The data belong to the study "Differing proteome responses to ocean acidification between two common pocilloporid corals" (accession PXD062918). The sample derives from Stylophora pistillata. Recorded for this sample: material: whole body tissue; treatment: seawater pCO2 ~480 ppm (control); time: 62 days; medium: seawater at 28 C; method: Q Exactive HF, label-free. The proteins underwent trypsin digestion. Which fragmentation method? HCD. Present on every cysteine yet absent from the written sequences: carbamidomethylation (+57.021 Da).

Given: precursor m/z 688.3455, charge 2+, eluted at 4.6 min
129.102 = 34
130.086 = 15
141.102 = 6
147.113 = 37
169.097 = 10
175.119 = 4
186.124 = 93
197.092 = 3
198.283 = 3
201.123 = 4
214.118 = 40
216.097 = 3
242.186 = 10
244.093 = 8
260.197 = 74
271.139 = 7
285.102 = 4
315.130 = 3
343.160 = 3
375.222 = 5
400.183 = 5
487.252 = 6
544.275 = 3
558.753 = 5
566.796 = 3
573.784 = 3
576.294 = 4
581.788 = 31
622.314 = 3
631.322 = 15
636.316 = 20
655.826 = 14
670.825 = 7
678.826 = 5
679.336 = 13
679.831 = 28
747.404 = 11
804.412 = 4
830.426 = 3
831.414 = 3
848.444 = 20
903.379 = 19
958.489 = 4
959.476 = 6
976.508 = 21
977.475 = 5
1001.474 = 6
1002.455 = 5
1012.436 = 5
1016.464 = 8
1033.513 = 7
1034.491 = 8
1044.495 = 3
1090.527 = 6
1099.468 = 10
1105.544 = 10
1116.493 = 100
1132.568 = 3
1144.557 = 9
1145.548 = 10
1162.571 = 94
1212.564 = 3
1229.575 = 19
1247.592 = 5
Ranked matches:
1. NVGEQTSREDLK [very strong]
Mods: none
Molecular formula: C55H94N18O23
Precursor mass error: +1.8 ppm
Matched intensity: 79%
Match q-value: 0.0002
Protein's organism: Stylophora pistillata
Observed mass: 1374.676 Da
Order not fixed by the main ion series: S7-E9
What each peak is:
1116.49  b10
1162.57  y10
186.12  a2
260.20  y2
214.12  b2
147.11  y1
129.10  y1-H2O
581.79  y10++
679.83  precursor-NH3++
976.51  y8
848.44  y7
1229.58  b11
631.32  y11++
130.09  y1-NH3
679.34  precursor-H2O++
747.40  y6
1099.47  b10-NH3
242.19  y2-H2O
1145.55  y10-NH3
1105.54  y9
1144.56  y10-H2O
271.14  b3
959.48  y8-NH3
1001.47  b9
375.22  y3
400.18  b4
558.75  b10++
958.49  y8-H2O
544.28  y9-H2O++
622.31  y11-H2O++
831.41  y7-NH3
315.13  internal GEQ
197.09  b2-NH3